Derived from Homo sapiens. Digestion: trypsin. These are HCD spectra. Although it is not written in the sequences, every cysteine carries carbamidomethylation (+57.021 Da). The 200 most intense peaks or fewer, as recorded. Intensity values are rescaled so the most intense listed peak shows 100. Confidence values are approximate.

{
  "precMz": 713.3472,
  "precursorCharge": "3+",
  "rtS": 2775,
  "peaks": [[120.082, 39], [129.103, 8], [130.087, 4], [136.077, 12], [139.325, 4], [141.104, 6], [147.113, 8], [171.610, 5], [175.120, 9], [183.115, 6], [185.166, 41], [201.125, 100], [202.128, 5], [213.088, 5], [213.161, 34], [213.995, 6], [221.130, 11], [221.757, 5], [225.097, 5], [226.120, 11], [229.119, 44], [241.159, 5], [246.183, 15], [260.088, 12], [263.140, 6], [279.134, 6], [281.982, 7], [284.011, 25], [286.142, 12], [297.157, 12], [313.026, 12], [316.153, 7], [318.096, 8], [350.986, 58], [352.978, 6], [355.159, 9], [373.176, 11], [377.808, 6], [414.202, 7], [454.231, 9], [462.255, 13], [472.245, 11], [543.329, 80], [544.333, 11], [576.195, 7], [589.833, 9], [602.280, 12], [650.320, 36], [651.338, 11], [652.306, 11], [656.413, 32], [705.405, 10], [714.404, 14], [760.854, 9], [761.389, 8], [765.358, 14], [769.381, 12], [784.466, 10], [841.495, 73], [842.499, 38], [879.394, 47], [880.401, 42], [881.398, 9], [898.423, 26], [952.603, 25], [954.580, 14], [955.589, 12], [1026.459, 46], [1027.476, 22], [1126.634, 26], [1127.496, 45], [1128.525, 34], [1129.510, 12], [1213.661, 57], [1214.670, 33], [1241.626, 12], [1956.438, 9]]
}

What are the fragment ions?
Imm-F: 120.082
y1-H2O: 129.103
y1-NH3: 130.087
y1: 147.113
a2: 201.125
a2 M+1: 202.128
b2: 229.119
y2: 246.183
b3: 286.142
y5²⁺: 297.157
int. SEV: 316.153
b4-H2O: 355.159
b4: 373.176
int. SQTP: 414.202
y4: 462.255
b6: 602.280
y6: 650.320
y7: 765.358
y8: 879.394
y8 M+1: 880.401
y8 M+2: 881.398
b9: 898.423
y9: 1026.459
y10: 1127.496
b12-H2O: 1241.626

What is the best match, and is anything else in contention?
DLGSQTPQALTFNDGMSEVK, probability 0.99